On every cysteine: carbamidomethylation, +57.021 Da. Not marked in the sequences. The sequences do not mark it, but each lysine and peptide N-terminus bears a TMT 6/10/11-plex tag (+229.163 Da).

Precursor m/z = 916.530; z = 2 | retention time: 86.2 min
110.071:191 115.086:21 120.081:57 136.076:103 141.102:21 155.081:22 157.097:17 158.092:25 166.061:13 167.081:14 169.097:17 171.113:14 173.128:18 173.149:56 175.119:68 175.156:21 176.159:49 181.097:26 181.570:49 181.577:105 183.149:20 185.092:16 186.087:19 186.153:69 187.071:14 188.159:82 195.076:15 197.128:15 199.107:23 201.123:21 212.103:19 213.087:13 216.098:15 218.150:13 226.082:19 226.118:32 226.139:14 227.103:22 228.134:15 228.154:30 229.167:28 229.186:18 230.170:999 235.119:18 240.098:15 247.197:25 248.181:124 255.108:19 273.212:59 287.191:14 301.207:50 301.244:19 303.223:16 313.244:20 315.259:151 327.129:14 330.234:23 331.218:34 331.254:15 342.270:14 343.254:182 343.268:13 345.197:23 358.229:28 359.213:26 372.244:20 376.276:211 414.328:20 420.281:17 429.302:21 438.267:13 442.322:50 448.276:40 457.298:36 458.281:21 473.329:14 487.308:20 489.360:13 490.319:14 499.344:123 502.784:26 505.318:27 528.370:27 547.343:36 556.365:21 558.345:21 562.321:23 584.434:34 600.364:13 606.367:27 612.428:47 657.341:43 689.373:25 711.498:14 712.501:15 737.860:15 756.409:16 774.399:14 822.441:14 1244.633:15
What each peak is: whole tag = 230.170 | a1+ = 315.259 | b1+ = 343.254 | y1+ = 376.276 | a2+ = 414.328 | b2+ = 442.322 | y2-H2O+ = 487.308 | b3+ = 499.344 | y2+ = 505.318 | a4+ = 584.434 | y3+ = 606.367 | b4+ = 612.428 | b5+ = 711.498 | y5+ = 822.441
Rank 1: LVGIVGGNASETEK
Certainty: 99%
Elemental formula: C74[13C]8H140N18[15N]2O26 | Calculated monoisotopic mass: 1831.0457 Da | Intensity explained: 43% | Backbone bonds with an ion: 9 of 13 | From protein: A-kinase anchor protein 9 (Akap9, Q70FJ1) | Protein positions: 2582-2595 | Precursor neutral mass: 1831.045 Da | Order not shown by the fragments: G6-A9, S10-E11

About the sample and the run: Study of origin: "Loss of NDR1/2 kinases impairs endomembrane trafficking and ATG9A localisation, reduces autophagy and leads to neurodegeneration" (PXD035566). The sample derives from Mus musculus. Conditions of this sample: strain: C57BL/6J background; material: hippocampus; time: postnatal day 20; extract: total proteome (phospho-enrichment flow-through), high-pH reversed-phase fraction; tmt mix: 5 control and 5 Ndr1/2 double knockout hippocampi; fraction: high-pH fraction 4. For digestion, trypsin was used. MS instrument: Orbitrap Eclipse | fragmentation: HCD.